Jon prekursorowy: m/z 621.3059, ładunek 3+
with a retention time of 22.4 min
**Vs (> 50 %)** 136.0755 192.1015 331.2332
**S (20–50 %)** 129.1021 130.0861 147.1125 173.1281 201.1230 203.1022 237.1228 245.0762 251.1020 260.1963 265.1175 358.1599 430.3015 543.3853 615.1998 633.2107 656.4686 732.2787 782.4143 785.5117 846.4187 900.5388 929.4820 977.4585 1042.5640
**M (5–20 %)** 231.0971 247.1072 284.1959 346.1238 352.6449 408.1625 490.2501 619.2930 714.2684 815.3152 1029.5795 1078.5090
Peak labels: y1 at 147.1125; y2 at 260.1963; y3 at 331.2332; y4 at 430.3015; y5 at 543.3853; y6 at 656.4686; y7 at 785.5117; y8 at 900.5388; y9 at 1029.5795; b6 at 633.2107; b7 at 732.2787; y1-18 at 129.1021; y1-17 at 130.0861; b6-18 at 615.1998; b7-18 at 714.2684; b8-18 at 815.3152; b8-18^2 at 408.1625; int LVA at 284.1959; int TED at 346.1238; int DEL at 358.1599
Ranking:
- M(ox)GHM(ox)GSVTEDELLVALK - 99%
Formula: C78H132N20O28S2 | Theoretical neutral mass: 1860.8961 Da | Mass error: -0.1 ppm | Protein's organism: Coprothermobacter proteolyticus | Measured neutral mass: 1860.896 Da | Order not shown by the fragments: M1-S6

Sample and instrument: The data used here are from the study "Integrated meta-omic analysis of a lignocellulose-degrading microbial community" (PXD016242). Recorded for this sample: organism: SEM1b microbial consortium (Ruminiclostridium thermocellum, Coprothermobacter proteolyticus, Methanothermobacter thermautotrophicus and others); material: cells from culture; medium: spruce cellulose medium; time: 18 h. Proteins were proteolysed with trypsin. MS instrument: Q Exactive | fragmentation: HCD.